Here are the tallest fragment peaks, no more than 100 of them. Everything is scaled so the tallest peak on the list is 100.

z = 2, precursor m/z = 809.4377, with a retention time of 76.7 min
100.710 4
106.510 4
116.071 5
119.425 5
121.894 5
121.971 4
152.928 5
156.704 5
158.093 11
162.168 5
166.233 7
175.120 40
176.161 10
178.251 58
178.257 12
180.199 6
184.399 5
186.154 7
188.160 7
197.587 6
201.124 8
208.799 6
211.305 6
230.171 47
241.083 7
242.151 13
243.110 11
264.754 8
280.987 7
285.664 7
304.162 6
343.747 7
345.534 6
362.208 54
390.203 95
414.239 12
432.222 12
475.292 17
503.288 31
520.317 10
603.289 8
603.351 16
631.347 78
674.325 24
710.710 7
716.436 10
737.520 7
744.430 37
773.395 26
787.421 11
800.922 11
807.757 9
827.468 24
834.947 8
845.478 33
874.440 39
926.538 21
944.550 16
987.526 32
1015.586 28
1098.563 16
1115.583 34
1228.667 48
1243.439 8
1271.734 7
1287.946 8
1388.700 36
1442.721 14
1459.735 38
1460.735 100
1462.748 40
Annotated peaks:
- 390.203: b1
- 631.347: b3
- 362.208: a1
- 1228.667: y11
- 230.171: cleaved tag
- 175.120: y1
- 874.440: y8
- 744.430: b4
- 1115.583: y10
- 845.478: b5
- 987.526: y9
- 503.288: b2
- 1015.586: b7
- 773.395: y7
- 827.468: b5-H2O
- 674.325: y6
- 926.538: b6-H2O
- 475.292: a2
- 944.550: b6
- 603.351: a3
- 1098.563: y10-NH3
- 242.151: internal IQ
- 432.222: y3
- 158.093: y1-NH3
- 800.922: precursor-NH3(2+)
- 243.110: internal NQ
- 716.436: a4
- 603.289: y5
- 201.124: internal TV
- 304.162: y2
Sequence: (+229.16)-C(+57.02)IQLTVAGNQER
Estimated confidence: very strong, 99%
Mods: a TMT 6/10/11-plex tag on the N-terminus and carbamidomethylation on C1
Calculated monoisotopic mass: 1616.8507 Da
Share of listed intensity explained: 62%
Bonds covered: 10 of 11
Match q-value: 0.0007
Protein's organism: Desulfitobacterium hafniense
Observed mass: 1616.861 Da
Residues the ladder does not order: G8-N9

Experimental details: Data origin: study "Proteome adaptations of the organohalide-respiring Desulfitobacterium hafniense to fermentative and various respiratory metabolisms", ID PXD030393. This one is from Desulfitobacterium hafniense DCB-2. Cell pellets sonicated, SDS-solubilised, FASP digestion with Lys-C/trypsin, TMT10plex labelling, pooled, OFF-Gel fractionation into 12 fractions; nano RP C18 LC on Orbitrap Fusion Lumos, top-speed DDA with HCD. Sample conditions: strain: DCB-2; material: cells; extract: OFF-Gel peptide fraction; fraction: 08. Proteins were digested with trypsin. Fragmentation: HCD; instrument: Orbitrap Fusion Lumos.